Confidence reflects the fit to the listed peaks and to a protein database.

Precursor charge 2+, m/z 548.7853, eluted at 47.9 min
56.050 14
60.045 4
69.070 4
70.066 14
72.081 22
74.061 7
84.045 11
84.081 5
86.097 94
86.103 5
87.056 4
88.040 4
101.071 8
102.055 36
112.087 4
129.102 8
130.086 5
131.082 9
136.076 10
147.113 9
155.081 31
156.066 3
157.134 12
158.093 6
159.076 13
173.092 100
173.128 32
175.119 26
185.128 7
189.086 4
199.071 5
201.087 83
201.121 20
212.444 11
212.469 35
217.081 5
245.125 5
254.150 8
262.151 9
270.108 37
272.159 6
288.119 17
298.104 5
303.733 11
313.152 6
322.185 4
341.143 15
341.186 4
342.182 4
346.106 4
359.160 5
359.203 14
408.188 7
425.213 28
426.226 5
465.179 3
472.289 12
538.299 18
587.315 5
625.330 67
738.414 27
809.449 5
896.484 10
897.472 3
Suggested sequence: AESALSLYSR
Posterior probability: 99%
Modifications: none; Explained intensity: 68%; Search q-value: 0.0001; Species: Fructobacillus tropaeoli; Precursor neutral mass: 1095.556 Da; Residues whose order the peaks leave open: A1-E2
Matched peaks:
56.050 14 ?
60.045 4 S immonium
69.070 4 ?
70.066 14 ?
72.081 22 ?
74.061 7 ?
84.045 11 E-H2O immonium
84.081 5 ?
86.097 94 L/I immonium
86.103 5 ?
87.056 4 ?
88.040 4 ?
101.071 8 ?
102.055 36 E immonium
112.087 4 R-NH3 immonium
129.102 8 ?
130.086 5 ?
131.082 9 int SA-CO
136.076 10 Y immonium
147.113 9 ?
155.081 31 ?
156.066 3 ?
157.134 12 int AL-CO
158.093 6 y1-NH3
159.076 13 int SA
173.092 100 a2
173.128 32 ?
175.119 26 y1
185.128 7 int AL
189.086 4 int ES-CO
199.071 5 int ES-H2O
201.087 83 b2
201.121 20 ?
212.444 11 ?
212.469 35 ?
217.081 5 int ES
245.125 5 y2-NH3
254.150 8 int SAL-H2O
262.151 9 y2
270.108 37 b3-H2O
272.159 6 int SAL
288.119 17 b3
298.104 5 ?
303.733 11 ?
313.152 6 ?
322.185 4 ?
341.143 15 b4-H2O
341.186 4 ?
342.182 4 ?
346.106 4 ?
359.160 5 b4
359.203 14 ?
408.188 7 y3-NH3
425.213 28 y3
426.226 5 ?
465.179 3 ?
472.289 12 ?
538.299 18 y4
587.315 5 ?
625.330 67 y5
738.414 27 y6
809.449 5 y7
896.484 10 y8
897.472 3 ?

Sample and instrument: The sample derives from Fructobacillus tropaeoli. Experimental condition: strain: CRL 2034; material: cell-free extract; medium: MRSf; time: 24 h growth; extract: size-exclusion chromatography selenium peak fraction, trypsin digest. The protease here was trypsin. Instrument used: Q Exactive HF. Fragmentation used: HCD.